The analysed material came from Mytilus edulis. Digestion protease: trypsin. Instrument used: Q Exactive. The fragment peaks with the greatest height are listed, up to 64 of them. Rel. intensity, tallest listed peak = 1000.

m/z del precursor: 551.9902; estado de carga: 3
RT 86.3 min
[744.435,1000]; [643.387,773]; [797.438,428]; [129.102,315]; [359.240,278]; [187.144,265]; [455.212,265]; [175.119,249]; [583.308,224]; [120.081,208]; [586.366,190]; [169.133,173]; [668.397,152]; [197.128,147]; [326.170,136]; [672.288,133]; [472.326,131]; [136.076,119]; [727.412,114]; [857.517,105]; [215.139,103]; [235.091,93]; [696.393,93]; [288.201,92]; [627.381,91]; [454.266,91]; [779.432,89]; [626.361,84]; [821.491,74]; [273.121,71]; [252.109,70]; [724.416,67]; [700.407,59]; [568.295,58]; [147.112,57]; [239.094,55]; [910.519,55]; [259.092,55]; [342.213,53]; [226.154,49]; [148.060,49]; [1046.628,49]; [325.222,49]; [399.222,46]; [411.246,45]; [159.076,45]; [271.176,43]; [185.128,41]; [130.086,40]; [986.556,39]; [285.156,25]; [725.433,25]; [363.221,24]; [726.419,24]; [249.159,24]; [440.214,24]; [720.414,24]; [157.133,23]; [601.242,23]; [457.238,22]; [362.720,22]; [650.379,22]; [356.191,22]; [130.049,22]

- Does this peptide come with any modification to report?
  Modifications to report: none.

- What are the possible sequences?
  TLKPVEEITGNIAIR (confident)

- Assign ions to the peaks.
  int(IA-CO) = 157.133, int(TG) = 159.076, y1 = 175.119, int(IA) = 185.128, a2 = 187.144, b2-H2O = 197.128, b2 = 215.139, int(KP) = 226.154, int(EE) = 259.092, y2-NH3 = 271.176, int(TGN) = 273.121, int(GNI) = 285.156, y2 = 288.201, b3-H2O = 325.222, int(PVE) = 326.170, y3-NH3 = 342.213, int(GNIA) = 356.191, y3 = 359.240, b7++ = 399.222, int(KPVE) = 454.266, int(PVEE) = 455.212, y4 = 472.326, int(PVEEI) = 568.295, b11-NH3++ = 583.308, y5 = 586.366, y6-NH3 = 626.361, y6 = 643.387, b6 = 668.397, y13++ = 720.414, y7-H2O = 726.419, y7-NH3 = 727.412, y7 = 744.435, b7-H2O = 779.432, b7 = 797.438, y8 = 857.517, b8 = 910.519, y9 = 986.556

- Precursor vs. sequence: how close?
  We calculate m/z 551.9893, so the error is +1.6 ppm.